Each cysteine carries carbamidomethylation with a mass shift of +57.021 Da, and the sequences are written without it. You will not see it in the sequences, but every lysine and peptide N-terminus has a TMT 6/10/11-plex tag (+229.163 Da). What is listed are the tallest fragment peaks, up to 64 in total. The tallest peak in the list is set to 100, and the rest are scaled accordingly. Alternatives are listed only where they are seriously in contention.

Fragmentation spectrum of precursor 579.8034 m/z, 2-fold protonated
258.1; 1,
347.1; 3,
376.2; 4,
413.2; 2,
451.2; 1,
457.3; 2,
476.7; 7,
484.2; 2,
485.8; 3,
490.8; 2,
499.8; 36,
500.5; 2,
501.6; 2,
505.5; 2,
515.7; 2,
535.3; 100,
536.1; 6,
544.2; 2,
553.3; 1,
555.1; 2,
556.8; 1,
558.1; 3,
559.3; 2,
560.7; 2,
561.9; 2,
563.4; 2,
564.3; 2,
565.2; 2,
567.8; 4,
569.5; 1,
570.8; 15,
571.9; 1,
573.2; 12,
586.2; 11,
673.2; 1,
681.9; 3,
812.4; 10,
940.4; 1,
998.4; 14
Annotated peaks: 347.1: y3 +WAA, 573.2: y5 +PE, 586.2: b3 +NLE, 812.4: b5 +PE, 998.4: b6 +W, 570.8: precursor-H2O(2+)
Candidate peptides: {"NLEPEWAA": 0.99}
Mods: only the fixed ones; Molecular formula: C50[13C]4H80N11[15N]O16; Theoretical neutral mass: 1157.5920 Da; Precursor mass error: +0.2 ppm; Cleavages seen: 3 of 7; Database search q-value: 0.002; Taxon: Mus musculus; Peptide ends: one end was not made by the enzyme; Stretches of unproven order: N1-E3, P4-E5

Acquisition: The sample is from Mus musculus. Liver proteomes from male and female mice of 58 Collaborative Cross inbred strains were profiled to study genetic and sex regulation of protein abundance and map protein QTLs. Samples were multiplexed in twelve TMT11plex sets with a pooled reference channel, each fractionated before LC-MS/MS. Liver lysed in urea/EPPS, reduced, alkylated, Lys-C/trypsin digested, TMT11plex labelled with pooled reference channel, basic pH reversed-phase fractionation (12 of 24 fractions), nanoLC on Accucore C18, Orbitrap Fusion Lumos SPS-MS3. Sample details: material: liver; strain: Collaborative Cross inbred strains (mixed); mixed: 10 Collaborative Cross mice of both sexes plus pooled reference channel. Proteins were digested with trypsin. MS/MS on Orbitrap Fusion Lumos, fragmentation by CID. Fragment m/z values are accurate only to about 0.5.